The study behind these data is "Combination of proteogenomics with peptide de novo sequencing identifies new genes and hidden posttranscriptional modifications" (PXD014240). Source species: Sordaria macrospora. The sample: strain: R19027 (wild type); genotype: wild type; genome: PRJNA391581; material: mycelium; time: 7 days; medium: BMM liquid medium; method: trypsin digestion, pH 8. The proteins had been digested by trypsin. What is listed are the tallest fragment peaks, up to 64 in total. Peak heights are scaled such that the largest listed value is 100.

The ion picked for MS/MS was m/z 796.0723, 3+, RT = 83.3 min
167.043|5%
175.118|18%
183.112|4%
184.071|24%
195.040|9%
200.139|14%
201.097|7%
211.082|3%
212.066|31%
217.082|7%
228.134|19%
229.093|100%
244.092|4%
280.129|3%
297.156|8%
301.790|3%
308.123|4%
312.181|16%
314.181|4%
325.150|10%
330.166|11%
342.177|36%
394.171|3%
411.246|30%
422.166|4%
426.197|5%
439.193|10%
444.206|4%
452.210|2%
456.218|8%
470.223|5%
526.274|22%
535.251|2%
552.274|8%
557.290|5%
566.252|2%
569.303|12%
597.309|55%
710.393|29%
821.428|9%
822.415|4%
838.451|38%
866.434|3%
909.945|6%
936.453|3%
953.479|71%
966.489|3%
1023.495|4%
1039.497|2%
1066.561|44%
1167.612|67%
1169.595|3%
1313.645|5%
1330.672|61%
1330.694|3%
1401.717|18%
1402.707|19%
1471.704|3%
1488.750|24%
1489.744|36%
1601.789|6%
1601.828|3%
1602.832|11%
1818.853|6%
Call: NNINLSELSAYTLDQIADVHR (confidence 99%)
Calculated mass: 2385.1925 Da
Intensity explained: 84%
Bonds covered: 18 of 20
Protein's organism: Sordaria macrospora
Order taken from the database: S6-E7
Fragment ions: y1 = 175.118 | y2 = 312.181 | y3 = 411.246 | y4 = 526.274 | y5 = 597.309 | y6 = 710.393 | y7 = 838.451 | y8 = 953.479 | y9 = 1066.561 | y10 = 1167.612 | y11 = 1330.672 | y12 = 1401.717 | y13 = 1488.750 | y14 = 1601.828 | b2 = 229.093 | b3 = 342.177 | b4 = 456.218 | b5 = 569.303 | y7-NH3 = 821.428 | y8-NH3 = 936.453 | y11-NH3 = 1313.645 | y13-NH3 = 1471.704 | b2-H2O = 211.082 | b2-NH3 = 212.066 | b3-NH3 = 325.150 | b4-NH3 = 439.193 | b5-NH3 = 552.274 | b10-NH3 = 1039.497 | a2 = 201.097 | a3 = 314.181 | internal NI-CO = 200.139 | internal SE = 217.082 | internal NI = 228.134 | internal DQ = 244.092 | internal LSE = 330.166 | internal NLSE = 444.206 | y13 13C = 1489.744